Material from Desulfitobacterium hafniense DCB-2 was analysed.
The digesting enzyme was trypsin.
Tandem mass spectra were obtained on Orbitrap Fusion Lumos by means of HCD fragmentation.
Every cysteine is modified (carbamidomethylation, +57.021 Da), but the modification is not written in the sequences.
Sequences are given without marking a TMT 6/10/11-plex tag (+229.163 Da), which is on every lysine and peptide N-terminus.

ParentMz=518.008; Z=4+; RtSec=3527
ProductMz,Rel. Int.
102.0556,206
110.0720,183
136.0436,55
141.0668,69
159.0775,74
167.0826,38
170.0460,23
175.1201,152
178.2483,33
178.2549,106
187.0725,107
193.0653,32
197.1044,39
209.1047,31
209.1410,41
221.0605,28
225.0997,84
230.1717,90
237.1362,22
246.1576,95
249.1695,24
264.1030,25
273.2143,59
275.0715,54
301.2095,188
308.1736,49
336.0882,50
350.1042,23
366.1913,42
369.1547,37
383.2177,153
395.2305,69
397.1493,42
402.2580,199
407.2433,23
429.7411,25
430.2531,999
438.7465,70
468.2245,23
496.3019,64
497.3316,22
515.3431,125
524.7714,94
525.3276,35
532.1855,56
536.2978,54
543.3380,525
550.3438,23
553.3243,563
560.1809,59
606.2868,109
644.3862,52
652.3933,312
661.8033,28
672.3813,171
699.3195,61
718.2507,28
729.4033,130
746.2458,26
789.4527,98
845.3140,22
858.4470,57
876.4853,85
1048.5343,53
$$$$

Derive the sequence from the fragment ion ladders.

Charge 4+ and m/z 518.008 put the neutral mass of the precursor at 2068.003 Da.

y-ion ladder, read starting at the C-terminus, from H2O plus a proton (19.018):
y1 175.1201: +156.1023 = R
y2 246.1576: +71.0375 = A
y3 383.2177: +137.0601 = H
y4 496.3019: +113.0842 = L/I
y5 553.3243: +57.0224 = G
y6 652.3933: +99.0690 = V
y7 789.4527: +137.0594 = H
y8 876.4853: +87.0326 = S
y10 1048.5343: +172.0490 = possibly D + G
Gap between the last y ion and the whole peptide (MH+): 1020.48 = a gap of unknown composition

The b ions, taken from the N-terminus, build up from a proton (1.007):
b1 301.2095: +300.2022 = A with the terminal +229.16
b2 430.2531: +129.0436 = E
b3 543.3380: +113.0849 = L/I
b4 672.3813: +129.0433 = E
b5 729.4033: +57.0220 = G
b6 858.4470: +129.0437 = E

Across the two ladders, b 858.4470 to the complement of y 1048.5343: 163.04 = M(+31.99)

Reading, N- to C-terminus: AELEGEM[+31.9898][172.0490]SHVGLHAR (unresolved stretches are given as masses). L is written for L/I.

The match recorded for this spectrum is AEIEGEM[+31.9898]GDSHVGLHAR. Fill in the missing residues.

Gap 172.0490 -> GD (172.048)
The peptide's calculated mass is 2067.985 Da.

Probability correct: 90%
Fragment matches: 430.2531 b2 | 553.3243 y5 | 543.3380 b3 | 652.3933 y6 | 102.0556 E immonium | 402.2580 a2 | 301.2095 b1 | 110.0720 H immonium | 672.3813 b4 | 383.2177 y3 | 175.1201 y1 | 729.4033 b5 | 515.3431 a3 | 606.2868 y11^2 | 187.0725 EG internal | 789.4527 y7 | 246.1576 y2 | 524.7714 y10^2 | 230.1717 cleaved tag | 876.4853 y8 | 225.0997 SH internal | 159.0775 EG-CO internal | 438.7465 y8^2 | 395.2305 y7^2 | 496.3019 y4 | 699.3195 y13^2 | 273.2143 a1 | 858.4470 b6 | 536.2978 y5-NH3 | 1048.5343 y10 | 644.3862 a4 | 336.0882 M[+31.9898]GD internal | 308.1736 GLH internal | 397.1493 GDSH internal | 366.1913 y3-NH3 | 209.1410 HV-CO internal | 197.1044 SH-CO internal | 525.3276 b3-H2O | 193.0653 M[+31.9898]G-CO internal | 209.1047 HA internal | 661.8033 y12-H2O^2 | 221.0605 M[+31.9898]G internal | 429.7411 y8-H2O^2 | 407.2433 HVGL internal | 350.1042 GEM[+31.9898] internal | 237.1362 HV internal